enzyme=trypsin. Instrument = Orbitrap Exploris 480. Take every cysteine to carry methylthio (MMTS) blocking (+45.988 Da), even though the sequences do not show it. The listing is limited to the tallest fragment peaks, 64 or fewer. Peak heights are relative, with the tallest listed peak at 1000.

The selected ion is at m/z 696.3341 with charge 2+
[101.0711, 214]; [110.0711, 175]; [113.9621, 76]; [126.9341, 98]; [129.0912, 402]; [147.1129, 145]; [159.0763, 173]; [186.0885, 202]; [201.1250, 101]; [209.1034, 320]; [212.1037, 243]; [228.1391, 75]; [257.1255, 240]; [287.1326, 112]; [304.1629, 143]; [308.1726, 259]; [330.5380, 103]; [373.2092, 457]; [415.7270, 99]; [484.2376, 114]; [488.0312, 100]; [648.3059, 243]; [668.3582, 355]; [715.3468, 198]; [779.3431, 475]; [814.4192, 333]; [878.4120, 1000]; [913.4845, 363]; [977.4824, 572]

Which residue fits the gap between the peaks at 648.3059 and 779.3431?
A gap of 131.0372 fits methionine (M), residue mass 131.0405.

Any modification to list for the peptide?
Yes. Reportable: oxidation on M9.

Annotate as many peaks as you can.
y_1 +K (147.1129), y_3 +PE (373.2092), y_5 +M[+15.9949]Q (648.3059), y_6 +M (779.3431), y_7 +V (878.4120), y_8 +V (977.4824), b_2 +AS (159.0763), b_4 +AG (287.1326), y_4-17 (484.2376), y_6-64 (715.3468), y_7-64 (814.4192), y_8-64 (913.4845), b_3-18 (212.1037), int. GQ (186.0885), int. AGQ (257.1255), immonium Q (101.0711)

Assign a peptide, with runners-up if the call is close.
ASAGQVVMM[+15.9949]QPEK
Probability correct: 95%